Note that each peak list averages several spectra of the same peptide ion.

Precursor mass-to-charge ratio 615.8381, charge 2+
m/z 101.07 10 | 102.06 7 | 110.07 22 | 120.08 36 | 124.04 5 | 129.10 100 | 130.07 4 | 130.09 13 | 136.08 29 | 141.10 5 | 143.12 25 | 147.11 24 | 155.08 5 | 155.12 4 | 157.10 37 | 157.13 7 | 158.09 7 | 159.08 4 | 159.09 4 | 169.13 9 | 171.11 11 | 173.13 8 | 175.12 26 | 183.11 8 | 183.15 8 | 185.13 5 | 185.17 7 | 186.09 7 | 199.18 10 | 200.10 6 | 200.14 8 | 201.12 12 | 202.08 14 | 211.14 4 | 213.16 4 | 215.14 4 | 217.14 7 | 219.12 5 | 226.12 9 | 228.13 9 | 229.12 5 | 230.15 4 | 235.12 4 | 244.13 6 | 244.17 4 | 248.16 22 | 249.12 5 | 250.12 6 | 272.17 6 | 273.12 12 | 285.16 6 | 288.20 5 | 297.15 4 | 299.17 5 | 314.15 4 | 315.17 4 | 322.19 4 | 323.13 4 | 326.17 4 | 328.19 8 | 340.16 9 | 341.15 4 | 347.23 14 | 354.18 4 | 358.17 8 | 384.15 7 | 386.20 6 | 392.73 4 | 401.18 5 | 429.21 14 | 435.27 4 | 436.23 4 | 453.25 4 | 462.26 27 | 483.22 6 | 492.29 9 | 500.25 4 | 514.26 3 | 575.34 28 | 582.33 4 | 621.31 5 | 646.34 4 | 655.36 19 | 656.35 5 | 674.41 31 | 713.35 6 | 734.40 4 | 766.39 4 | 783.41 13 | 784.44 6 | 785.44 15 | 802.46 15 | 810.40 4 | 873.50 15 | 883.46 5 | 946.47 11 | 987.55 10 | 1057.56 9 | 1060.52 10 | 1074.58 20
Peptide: [+43.0058]-LSNAQVIDVTK (high)
PTMs: carbamylation on the N-terminus; Share of listed intensity explained: 56%; Cleavages seen: 10 of 10; Protein match: Transcription elongation factor GreA (greA, P0A6W5); Species: Escherichia coli
Explained peaks:
* 147.11 = y1+
* 248.16 = y2+
* 347.23 = y3+
* 462.26 = y4+
* 575.34 = y5+
* 674.41 = y6+
* 802.46 = y7+
* 873.50 = y8+
* 987.55 = y9+
* 1074.58 = y10+
* 157.10 = b1+
* 244.13 = b2+
* 358.17 = b3+
* 429.21 = b4+
* 130.09 = y1-NH3+
* 230.15 = y2-H2O+
* 785.44 = y7-NH3+
* 392.73 = y7-H2O++
* 1057.56 = y10-NH3+
* 226.12 = b2-H2O+
* 340.16 = b3-H2O+
* 341.15 = b3-NH3+
* 129.10 = a1+
* 158.09 = internal-NA-CO
* 173.13 = internal-VT-CO
* 183.11 = internal-VT-H2O
* 185.17 = internal-VI-CO
* 186.09 = internal-NA
* 200.10 = internal-AQ
* 200.14 = internal-QV-CO
* 201.12 = internal-VT
* 202.08 = internal-SN
* 213.16 = internal-VI
* 228.13 = internal-QV
* 229.12 = internal-ID
* 273.12 = internal-SNA
* 299.17 = internal-AQV
* 314.15 = internal-NAQ
* 328.19 = internal-VID
* 401.18 = internal-SNAQ
* 101.07 = immonium Q

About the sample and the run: Species sampled: Escherichia coli. For these spectra the fragmentation method was HCD.